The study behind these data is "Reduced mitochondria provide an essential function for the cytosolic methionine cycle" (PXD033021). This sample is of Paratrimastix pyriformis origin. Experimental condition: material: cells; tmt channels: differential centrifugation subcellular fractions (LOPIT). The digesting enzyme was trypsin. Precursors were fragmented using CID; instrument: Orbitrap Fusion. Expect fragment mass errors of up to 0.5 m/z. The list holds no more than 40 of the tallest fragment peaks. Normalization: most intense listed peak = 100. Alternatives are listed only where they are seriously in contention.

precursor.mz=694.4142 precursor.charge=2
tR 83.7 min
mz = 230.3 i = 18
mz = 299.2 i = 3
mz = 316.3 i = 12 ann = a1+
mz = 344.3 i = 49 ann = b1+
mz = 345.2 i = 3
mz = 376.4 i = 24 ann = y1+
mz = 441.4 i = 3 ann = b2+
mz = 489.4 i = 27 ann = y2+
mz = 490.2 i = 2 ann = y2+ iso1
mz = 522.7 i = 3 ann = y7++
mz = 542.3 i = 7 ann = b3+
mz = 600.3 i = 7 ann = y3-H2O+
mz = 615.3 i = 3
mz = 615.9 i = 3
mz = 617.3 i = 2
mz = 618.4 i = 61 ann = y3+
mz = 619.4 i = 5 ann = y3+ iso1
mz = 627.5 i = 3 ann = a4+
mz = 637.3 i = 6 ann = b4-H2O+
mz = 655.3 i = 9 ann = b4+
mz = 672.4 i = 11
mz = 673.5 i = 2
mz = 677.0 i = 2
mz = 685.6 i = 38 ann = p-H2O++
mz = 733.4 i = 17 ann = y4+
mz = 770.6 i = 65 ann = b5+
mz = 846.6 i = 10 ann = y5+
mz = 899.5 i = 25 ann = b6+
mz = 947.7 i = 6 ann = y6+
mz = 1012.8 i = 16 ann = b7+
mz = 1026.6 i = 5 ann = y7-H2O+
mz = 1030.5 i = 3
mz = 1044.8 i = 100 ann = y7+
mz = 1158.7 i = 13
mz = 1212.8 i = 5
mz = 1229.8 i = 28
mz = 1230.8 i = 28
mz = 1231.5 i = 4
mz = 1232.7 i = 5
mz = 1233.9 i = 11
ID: [TMT6plex]-NPTLDEIK[TMT6plex] (0.99)
Elemental formula: C56[13C]8H108N12[15N]2O19 | Theoretical neutral mass: 1386.8124 Da | Error: +1.0 ppm | Bonds covered: 7 of 7 | Protein: Uncharacterized protein (PAPYR_4804, A0ABQ8UJ80) | Taxon: Paratrimastix pyriformis